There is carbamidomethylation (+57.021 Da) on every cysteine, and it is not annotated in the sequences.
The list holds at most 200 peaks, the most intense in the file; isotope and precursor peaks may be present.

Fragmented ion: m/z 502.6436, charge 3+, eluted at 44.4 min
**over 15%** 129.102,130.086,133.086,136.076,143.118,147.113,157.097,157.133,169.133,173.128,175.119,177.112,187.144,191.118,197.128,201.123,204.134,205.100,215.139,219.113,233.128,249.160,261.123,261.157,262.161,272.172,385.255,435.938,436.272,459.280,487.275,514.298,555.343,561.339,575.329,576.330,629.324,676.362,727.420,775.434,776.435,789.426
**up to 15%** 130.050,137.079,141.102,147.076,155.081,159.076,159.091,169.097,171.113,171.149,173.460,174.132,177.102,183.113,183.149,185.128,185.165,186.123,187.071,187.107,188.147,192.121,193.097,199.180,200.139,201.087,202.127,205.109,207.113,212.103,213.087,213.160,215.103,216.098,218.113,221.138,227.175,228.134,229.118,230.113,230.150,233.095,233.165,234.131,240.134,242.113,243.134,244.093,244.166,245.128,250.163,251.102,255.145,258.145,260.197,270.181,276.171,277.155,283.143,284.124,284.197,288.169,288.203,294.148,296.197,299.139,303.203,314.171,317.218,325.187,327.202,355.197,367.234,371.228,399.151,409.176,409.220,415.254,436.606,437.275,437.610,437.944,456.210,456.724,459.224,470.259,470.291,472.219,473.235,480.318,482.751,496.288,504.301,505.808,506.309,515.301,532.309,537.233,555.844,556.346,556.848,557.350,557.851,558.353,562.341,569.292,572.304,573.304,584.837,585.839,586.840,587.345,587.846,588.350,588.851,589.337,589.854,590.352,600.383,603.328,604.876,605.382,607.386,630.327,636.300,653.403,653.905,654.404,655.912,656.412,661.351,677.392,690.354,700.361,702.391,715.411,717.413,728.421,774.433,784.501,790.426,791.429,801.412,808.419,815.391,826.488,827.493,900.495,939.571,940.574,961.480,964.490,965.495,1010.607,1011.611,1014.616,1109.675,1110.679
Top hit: SLPVVALVGRPNVGK, confident, 99%
Molecular formula: C68H120N20O18
Calculated monoisotopic mass: 1504.9089 Da
Error: +0.0 ppm
Intensity explained: 22%
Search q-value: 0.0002
Measured neutral mass: 1504.909 Da
Order taken from the database: S1-L2, G9-R10, P11-N12
Fragment matches:
y1-H2O 129.102
y1-NH3 130.086
y1 147.113
a2 173.128
a2 isotope 174.132
b2-H2O 183.113
y2-H2O 186.123
y2-NH3 187.107
b2 201.123
b2 isotope 202.127
y2 204.134
a3 270.181
y3 303.203
y13+++ 435.938
y13+++ isotope 436.272
y13+++ 2nd isotope 436.606
y9++ 470.291
y10++ 505.808
y10++ isotope 506.309
y5 514.298
y5 isotope 515.301
y11++ 555.343
y11++ isotope 555.844
y11++ 2nd isotope 556.346
y11++ 3rd isotope 556.848
y12++ 604.876
y12++ isotope 605.382
y13++ 653.403
y13++ isotope 653.905
y13++ 2nd isotope 654.404
y7 727.420
y7 isotope 728.421
y8 826.488
y8 isotope 827.493
y9 939.571
y9 isotope 940.574
y10 1010.607
y10 isotope 1011.611
y11 1109.675
y11 isotope 1110.679

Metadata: Protease: trypsin. MS2 spectra: HCD, acquired on Orbitrap Fusion.